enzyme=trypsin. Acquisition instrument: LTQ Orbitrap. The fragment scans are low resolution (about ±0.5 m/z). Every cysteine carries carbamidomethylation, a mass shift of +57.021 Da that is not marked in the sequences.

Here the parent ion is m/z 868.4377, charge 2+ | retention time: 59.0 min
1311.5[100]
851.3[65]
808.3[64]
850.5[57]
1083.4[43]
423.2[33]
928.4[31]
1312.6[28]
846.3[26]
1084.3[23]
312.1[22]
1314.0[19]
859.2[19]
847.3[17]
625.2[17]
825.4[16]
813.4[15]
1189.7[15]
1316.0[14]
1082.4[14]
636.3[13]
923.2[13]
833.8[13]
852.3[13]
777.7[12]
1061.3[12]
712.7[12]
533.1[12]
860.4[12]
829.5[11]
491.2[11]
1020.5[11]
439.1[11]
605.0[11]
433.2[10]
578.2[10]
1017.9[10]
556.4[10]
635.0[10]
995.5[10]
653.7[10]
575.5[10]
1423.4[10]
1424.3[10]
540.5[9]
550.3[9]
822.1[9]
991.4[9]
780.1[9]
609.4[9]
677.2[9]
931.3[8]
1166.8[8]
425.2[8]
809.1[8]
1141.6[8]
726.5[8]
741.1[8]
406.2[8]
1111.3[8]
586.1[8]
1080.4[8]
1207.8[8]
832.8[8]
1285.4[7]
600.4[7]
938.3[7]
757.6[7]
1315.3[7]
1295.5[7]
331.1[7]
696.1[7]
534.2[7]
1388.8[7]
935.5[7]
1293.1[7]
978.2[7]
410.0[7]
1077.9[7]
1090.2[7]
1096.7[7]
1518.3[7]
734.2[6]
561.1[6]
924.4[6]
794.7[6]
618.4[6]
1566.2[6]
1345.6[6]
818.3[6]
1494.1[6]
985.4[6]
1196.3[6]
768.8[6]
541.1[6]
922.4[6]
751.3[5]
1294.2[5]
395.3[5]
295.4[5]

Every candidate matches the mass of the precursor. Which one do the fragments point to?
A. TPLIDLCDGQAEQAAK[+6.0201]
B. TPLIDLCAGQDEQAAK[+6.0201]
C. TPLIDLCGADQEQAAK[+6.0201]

TPLIDLCDGQAEQAAK[+6.0201], option A. b and y ions matched in the spectrum: 19 for A, 16 for B and 15 for C.

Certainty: 99%
Peak labels:
1311.5: y12
808.3: y8
1083.4: y10
423.2: y4
928.4: b8
1312.6: y12+i
1084.3: y10+i
312.1: b3
859.2: precursor-18^2
813.4: b7
636.3: b6-17
712.7: y13^2
425.2: b4
406.2: y4-17
1295.5: b12-18
734.2: y7-17
985.4: b9
751.3: y7